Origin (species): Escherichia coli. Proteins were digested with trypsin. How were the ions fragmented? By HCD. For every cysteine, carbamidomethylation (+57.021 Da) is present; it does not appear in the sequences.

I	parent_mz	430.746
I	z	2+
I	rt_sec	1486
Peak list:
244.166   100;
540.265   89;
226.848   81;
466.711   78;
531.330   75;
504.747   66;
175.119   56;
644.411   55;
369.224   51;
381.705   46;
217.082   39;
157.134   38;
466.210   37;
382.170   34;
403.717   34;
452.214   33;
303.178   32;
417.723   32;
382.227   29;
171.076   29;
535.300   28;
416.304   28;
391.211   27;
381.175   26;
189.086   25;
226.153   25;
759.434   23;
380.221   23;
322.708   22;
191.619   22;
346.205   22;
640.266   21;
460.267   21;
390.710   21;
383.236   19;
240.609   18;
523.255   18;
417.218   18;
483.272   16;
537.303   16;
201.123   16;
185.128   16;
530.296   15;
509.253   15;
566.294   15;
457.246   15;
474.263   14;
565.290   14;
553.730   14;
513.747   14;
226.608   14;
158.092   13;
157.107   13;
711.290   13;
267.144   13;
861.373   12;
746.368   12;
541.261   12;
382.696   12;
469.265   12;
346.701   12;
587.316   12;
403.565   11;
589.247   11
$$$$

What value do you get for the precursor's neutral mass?
The value is 859.477 Da, the product of (m/z − 1.00728) and 2.

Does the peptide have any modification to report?
None.

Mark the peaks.
| m/z | ion |
|---|---|
| 175.119 | y1 |
| 416.304 | y3 |
| 531.330 | y4 |
| 644.411 | y5 |
| 322.708 | y5++ |
| 759.434 | y6 |
| 380.221 | y6++ |
| 217.082 | b2 |
| 157.107 | y1-H2O |
| 158.092 | y1-NH3 |
| 189.086 | a2 |

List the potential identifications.
TDIDKIR
Confidence: confident, 99%

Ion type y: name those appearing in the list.
y1, y3, y4, y5 and y6.

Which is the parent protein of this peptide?
Dihydrolipoyl dehydrogenase (lpdA, P0A9P2), residues 81 to 87.